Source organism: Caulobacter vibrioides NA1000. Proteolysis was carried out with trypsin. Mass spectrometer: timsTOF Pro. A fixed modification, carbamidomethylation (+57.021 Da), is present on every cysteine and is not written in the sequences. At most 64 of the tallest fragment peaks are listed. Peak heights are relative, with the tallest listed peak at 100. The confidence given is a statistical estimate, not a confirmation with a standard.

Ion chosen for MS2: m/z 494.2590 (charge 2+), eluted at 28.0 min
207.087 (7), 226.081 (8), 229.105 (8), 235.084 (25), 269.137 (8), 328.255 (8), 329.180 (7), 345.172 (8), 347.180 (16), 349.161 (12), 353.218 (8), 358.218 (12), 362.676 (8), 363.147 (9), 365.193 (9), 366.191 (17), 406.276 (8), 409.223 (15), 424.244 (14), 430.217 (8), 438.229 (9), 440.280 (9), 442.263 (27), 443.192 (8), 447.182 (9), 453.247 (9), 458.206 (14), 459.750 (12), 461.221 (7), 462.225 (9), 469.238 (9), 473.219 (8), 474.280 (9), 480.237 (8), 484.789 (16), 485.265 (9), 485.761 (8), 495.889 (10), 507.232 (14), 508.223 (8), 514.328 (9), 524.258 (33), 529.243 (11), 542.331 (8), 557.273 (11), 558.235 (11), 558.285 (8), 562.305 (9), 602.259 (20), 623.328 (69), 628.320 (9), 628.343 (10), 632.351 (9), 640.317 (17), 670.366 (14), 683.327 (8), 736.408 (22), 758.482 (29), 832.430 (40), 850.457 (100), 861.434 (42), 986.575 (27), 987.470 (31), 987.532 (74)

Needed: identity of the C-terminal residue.
Arginine (R).

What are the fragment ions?
235.084 is b2-17 | 347.180 is b3-18 | 365.193 is b3 | 507.232 is y3-17 | 524.258 is y3 | 562.305 is int. LVYW | 623.328 is y4 | 736.408 is y5 | 850.457 is y6

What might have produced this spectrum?
HNLVYWR
Conf.: very high, 99%

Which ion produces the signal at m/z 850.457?
m/z: 850.457 | Ion: y6 | Description: the last 6 residues (NLVYWR), charge 1+

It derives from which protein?
Heme chaperone HemW (CCNA_00144, A0A0H3C631), residues 257 to 263.

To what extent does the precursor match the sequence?
m/z calculated: 494.2616. Resulting error: -5.2 ppm.